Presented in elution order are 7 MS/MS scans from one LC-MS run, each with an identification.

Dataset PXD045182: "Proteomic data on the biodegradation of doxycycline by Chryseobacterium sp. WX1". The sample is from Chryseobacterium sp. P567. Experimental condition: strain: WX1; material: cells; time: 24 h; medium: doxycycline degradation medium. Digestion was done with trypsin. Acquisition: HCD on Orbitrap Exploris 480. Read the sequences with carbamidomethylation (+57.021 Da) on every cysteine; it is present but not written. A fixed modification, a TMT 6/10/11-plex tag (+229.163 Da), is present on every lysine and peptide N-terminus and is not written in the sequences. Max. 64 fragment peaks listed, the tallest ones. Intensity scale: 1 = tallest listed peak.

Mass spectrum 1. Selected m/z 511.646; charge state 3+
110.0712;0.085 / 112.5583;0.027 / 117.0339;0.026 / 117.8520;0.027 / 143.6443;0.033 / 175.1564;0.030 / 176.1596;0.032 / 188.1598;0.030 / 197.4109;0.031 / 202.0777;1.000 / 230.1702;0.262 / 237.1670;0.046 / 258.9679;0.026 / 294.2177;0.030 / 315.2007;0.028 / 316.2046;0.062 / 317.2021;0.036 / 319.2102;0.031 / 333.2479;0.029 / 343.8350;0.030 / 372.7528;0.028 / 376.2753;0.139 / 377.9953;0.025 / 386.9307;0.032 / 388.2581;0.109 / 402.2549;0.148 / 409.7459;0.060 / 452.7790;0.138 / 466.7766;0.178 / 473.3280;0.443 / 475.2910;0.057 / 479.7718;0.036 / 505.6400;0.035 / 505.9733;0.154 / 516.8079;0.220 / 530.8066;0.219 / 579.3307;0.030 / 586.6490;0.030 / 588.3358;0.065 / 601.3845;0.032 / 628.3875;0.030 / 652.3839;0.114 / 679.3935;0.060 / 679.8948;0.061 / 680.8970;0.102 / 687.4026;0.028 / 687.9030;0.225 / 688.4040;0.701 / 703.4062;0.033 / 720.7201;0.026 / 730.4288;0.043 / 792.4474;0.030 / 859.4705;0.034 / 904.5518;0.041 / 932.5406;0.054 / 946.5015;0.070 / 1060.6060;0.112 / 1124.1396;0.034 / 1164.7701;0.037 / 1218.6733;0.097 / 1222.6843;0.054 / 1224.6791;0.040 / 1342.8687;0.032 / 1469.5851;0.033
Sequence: KSEEQPK
Chance of being right: 99%
Modified residues: only the fixed ones
Interpreted peaks:
230.1702 → cleaved tag
237.1670 → y2^2
294.2177 → b1^2
376.2753 → y1
402.2549 → b3^2
466.7766 → b4^2
473.3280 → y2
505.6400 → prec-18^3
505.9733 → prec-17^3
530.8066 → b5^2
579.3307 → b6^2
601.3845 → y3
730.4288 → y4
859.4705 → y5
904.5518 → a4
932.5406 → b4
946.5015 → y6
1060.6060 → b5

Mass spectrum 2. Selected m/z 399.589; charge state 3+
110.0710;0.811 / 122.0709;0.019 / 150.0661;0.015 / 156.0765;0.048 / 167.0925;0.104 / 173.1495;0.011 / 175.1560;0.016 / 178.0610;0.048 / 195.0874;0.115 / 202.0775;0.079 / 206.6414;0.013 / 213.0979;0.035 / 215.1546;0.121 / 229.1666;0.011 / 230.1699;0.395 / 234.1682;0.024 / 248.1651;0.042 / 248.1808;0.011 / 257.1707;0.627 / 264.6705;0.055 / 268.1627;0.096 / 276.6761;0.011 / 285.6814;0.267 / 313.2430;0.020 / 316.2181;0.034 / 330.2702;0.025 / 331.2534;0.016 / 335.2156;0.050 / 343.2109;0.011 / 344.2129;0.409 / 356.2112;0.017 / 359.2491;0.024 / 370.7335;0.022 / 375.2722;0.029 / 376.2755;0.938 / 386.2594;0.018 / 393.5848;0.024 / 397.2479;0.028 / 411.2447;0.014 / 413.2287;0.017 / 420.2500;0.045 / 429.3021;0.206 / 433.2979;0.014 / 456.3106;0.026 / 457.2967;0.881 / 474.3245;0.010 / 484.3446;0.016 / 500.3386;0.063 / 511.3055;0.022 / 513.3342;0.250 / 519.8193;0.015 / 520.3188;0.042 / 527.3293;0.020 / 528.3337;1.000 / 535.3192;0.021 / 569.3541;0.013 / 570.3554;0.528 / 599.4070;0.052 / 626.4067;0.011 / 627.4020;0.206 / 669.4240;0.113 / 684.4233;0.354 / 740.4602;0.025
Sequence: NIAVGHK
Chance of being right: 99%
Modified residues: only the fixed ones
Interpreted peaks:
110.0710 → H immonium
167.0925 → GH-28 internal
195.0874 → GH internal
230.1699 → cleaved tag
257.1707 → y2^2
285.6814 → y3^2
316.2181 → a1
335.2156 → y4^2
344.2129 → b1
359.2491 → y1-17
370.7335 → y5^2
376.2755 → y1
393.5848 → prec-18^3
411.2447 → b6^2
429.3021 → a2
457.2967 → b2
500.3386 → a3
511.3055 → b3-17
513.3342 → y2
528.3337 → b3
570.3554 → y3
599.4070 → a4
627.4020 → b4
669.4240 → y4
684.4233 → b5
740.4602 → y5

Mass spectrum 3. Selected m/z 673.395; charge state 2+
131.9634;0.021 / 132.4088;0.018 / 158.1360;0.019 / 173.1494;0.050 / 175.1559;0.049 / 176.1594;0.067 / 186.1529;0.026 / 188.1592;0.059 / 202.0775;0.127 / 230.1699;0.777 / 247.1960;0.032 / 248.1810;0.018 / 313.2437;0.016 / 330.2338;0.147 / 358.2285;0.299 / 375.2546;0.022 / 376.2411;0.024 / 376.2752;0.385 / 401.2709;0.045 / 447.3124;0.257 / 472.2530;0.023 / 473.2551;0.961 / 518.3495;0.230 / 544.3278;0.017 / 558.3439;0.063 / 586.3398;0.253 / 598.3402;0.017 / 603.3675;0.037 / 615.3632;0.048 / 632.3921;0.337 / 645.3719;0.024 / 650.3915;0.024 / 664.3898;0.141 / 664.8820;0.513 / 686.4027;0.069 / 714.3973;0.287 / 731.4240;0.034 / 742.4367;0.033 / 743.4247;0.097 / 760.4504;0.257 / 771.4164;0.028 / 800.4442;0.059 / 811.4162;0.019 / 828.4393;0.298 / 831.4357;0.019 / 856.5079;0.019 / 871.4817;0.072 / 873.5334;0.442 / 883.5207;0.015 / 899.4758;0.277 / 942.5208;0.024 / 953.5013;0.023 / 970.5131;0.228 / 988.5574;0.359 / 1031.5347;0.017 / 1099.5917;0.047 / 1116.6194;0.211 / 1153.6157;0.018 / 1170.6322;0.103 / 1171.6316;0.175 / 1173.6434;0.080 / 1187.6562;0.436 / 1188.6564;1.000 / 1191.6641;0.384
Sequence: QDLQNAAK
Chance of being right: 95%
Competing matches: QDIQNAAK (5%)
Leucine and isoleucine cannot be told apart here.
Modified residues: only the fixed ones
Interpreted peaks (top candidate):
230.1699 → cleaved tag
330.2338 → a1
358.2285 → b1
376.2752 → y1
447.3124 → y2
473.2551 → b2
518.3495 → y3
558.3439 → a3
586.3398 → b3
615.3632 → y4-17
632.3921 → y4
664.3898 → prec-18^2
664.8820 → prec-17^2
686.4027 → a4
714.3973 → b4
743.4247 → y5-17
760.4504 → y5
800.4442 → a5
811.4162 → b5-17
828.4393 → b5
856.5079 → y6-17
871.4817 → a6
873.5334 → y6
899.4758 → b6
942.5208 → a7
970.5131 → b7
988.5574 → y7

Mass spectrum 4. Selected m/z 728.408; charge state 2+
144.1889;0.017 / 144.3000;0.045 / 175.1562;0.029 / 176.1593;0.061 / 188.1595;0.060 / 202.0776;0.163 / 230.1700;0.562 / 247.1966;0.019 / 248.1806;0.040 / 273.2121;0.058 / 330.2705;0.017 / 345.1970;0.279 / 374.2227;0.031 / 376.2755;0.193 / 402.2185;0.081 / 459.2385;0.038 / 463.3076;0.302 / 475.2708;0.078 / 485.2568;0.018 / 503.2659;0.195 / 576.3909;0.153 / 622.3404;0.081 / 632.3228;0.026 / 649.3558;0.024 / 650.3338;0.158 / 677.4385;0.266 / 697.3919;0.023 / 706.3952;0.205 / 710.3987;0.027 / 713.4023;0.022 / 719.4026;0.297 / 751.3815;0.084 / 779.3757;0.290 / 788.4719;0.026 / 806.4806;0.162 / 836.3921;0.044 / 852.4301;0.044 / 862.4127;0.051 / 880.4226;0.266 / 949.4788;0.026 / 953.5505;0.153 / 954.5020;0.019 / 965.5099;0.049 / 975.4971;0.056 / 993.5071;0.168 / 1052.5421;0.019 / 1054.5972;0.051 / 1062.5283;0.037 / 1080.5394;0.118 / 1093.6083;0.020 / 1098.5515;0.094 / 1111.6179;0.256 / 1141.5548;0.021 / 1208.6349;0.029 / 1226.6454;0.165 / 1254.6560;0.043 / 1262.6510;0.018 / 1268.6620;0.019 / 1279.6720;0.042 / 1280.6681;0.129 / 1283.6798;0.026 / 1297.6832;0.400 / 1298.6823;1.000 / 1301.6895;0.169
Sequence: DGTFETLSK
Chance of being right: 99%
Modified residues: only the fixed ones
Interpreted peaks:
230.1700 → cleaved tag
345.1970 → b1
374.2227 → a2
376.2755 → y1
402.2185 → b2
463.3076 → y2
475.2708 → a3
485.2568 → b3-18
503.2659 → b3
576.3909 → y3
622.3404 → a4
632.3228 → b4-18
650.3338 → b4
677.4385 → y4
719.4026 → prec-18^2
751.3815 → a5
779.3757 → b5
788.4719 → y5-18
806.4806 → y5
852.4301 → a6
862.4127 → b6-18
880.4226 → b6
953.5505 → y6
965.5099 → a7
975.4971 → b7-18
993.5071 → b7
1052.5421 → a8
1054.5972 → y7
1062.5283 → b8-18
1080.5394 → b8
1093.6083 → y8-18
1111.6179 → y8

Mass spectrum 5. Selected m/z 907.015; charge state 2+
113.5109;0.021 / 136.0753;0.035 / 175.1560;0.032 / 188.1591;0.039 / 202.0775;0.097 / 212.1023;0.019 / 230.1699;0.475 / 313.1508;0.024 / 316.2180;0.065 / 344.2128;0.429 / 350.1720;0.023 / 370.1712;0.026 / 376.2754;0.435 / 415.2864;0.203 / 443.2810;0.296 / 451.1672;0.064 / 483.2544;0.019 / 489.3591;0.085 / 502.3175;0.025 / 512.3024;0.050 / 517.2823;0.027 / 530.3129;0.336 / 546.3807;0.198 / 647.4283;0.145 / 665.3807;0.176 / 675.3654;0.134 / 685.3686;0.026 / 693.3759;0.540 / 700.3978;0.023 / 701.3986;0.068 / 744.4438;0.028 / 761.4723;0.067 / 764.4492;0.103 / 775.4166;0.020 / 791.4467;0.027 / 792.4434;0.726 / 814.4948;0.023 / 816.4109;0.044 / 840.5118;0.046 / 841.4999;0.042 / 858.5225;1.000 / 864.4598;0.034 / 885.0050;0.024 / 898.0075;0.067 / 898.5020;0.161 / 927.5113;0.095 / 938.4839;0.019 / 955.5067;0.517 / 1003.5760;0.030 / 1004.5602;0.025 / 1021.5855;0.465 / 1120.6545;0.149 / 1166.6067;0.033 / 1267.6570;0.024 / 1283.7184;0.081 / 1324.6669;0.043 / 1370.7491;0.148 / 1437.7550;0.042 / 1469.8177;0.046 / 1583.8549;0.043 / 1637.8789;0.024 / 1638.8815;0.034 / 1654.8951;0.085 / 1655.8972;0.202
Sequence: NVSYVYPNTGIK
Chance of being right: 99%
Modified residues: only the fixed ones
Interpreted peaks:
136.0753 → Y immonium
212.1023 → PN internal
230.1699 → cleaved tag
313.1508 → PNT internal
316.2180 → a1
344.2128 → b1
350.1720 → VSY internal
370.1712 → PNTG internal
376.2754 → y1
415.2864 → a2
443.2810 → b2
483.2544 → PNTGI internal
489.3591 → y2
502.3175 → a3
512.3024 → b3-18
530.3129 → b3
546.3807 → y3
647.4283 → y4
665.3807 → a4
675.3654 → b4-18
693.3759 → b4
744.4438 → y5-17
761.4723 → y5
764.4492 → a5
775.4166 → b5-17
792.4434 → b5
840.5118 → y6-18
841.4999 → y6-17
858.5225 → y6
898.0075 → prec-18^2
898.5020 → prec-17^2
927.5113 → a6
938.4839 → b6-17
955.5067 → b6
1003.5760 → y7-18
1004.5602 → y7-17
1021.5855 → y7
1120.6545 → y8
1166.6067 → b8
1267.6570 → b9
1283.7184 → y9
1324.6669 → b10
1370.7491 → y10
1437.7550 → b11
1469.8177 → y11

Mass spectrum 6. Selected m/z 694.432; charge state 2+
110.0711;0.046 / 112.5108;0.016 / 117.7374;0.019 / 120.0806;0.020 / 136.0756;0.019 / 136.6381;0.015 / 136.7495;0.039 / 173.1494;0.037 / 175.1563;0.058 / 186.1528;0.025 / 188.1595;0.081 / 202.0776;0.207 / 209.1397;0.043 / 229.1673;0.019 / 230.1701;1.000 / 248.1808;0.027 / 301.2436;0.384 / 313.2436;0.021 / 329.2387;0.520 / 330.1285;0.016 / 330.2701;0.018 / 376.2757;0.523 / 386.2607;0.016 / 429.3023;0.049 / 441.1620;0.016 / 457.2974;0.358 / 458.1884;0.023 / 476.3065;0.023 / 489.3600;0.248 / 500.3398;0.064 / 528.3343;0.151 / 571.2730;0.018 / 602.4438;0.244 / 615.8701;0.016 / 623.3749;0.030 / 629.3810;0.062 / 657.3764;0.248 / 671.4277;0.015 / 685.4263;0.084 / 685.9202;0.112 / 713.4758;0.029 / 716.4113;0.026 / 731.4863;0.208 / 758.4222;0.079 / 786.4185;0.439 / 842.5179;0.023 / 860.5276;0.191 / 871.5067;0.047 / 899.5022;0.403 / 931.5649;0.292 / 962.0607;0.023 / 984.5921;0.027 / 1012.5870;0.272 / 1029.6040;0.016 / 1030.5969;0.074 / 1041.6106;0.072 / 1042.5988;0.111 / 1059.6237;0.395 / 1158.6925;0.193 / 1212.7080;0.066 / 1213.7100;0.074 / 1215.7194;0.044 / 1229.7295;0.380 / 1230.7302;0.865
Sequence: VQAEELLK
Chance of being right: 99%
Modified residues: only the fixed ones
Interpreted peaks:
230.1701 → cleaved tag
301.2436 → a1
329.2387 → b1
330.1285 → AEE internal
376.2757 → y1
429.3023 → a2
457.2974 → b2
458.1884 → QAEE internal
489.3600 → y2
500.3398 → a3
528.3343 → b3
602.4438 → y3
629.3810 → a4
657.3764 → b4
685.4263 → prec-18^2
685.9202 → prec-17^2
713.4758 → y4-18
731.4863 → y4
758.4222 → a5
786.4185 → b5
842.5179 → y5-18
860.5276 → y5
871.5067 → a6
899.5022 → b6
931.5649 → y6
984.5921 → a7
1012.5870 → b7
1041.6106 → y7-18
1042.5988 → y7-17
1059.6237 → y7

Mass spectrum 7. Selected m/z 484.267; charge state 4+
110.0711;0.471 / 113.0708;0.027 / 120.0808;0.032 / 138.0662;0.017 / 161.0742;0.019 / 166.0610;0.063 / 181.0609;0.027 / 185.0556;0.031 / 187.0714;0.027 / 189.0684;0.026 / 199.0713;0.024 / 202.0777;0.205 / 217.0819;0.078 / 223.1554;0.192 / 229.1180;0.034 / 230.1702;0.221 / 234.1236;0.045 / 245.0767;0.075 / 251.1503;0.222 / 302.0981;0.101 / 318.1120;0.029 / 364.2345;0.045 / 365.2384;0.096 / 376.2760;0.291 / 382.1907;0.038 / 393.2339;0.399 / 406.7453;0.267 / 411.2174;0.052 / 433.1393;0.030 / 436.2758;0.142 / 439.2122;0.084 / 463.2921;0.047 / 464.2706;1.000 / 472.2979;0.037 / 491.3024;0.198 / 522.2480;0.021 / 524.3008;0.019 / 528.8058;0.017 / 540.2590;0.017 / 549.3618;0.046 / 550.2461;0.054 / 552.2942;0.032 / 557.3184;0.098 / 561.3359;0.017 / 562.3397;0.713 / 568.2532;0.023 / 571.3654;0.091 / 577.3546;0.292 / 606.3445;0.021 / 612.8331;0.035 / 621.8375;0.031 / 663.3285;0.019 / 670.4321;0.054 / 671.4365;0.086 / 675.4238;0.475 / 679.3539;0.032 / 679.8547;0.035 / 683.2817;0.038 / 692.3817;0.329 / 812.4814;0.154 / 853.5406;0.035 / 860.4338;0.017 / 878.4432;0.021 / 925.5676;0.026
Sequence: YALDEGMIHIADK
Chance of being right: 99%
Modified residues: only the fixed ones
Interpreted peaks:
110.0711 → H immonium
161.0742 → GM-28 internal
187.0714 → EG internal
189.0684 → GM internal
217.0819 → DE-28 internal
223.1554 → IH-28 internal
229.1180 → LD internal
230.1702 → cleaved tag
245.0767 → DE internal
251.1503 → IH internal
302.0981 → DEG internal
318.1120 → EGM internal
364.2345 → IHI internal
365.2384 → a1
376.2760 → y1
382.1907 → MIH internal
393.2339 → b1
406.7453 → y5^2
433.1393 → DEGM internal
436.2758 → a2
439.2122 → GMIH internal
463.2921 → y6^2
464.2706 → b2
491.3024 → y2
528.8058 → y7^2
549.3618 → a3
557.3184 → y8^2
562.3397 → y3
577.3546 → b3
612.8331 → y9-18^2
621.8375 → y9^2
675.4238 → y4
679.3539 → y10^2
679.8547 → y10^2 M+1
692.3817 → b4
812.4814 → y5
860.4338 → b6-18
878.4432 → b6
925.5676 → y6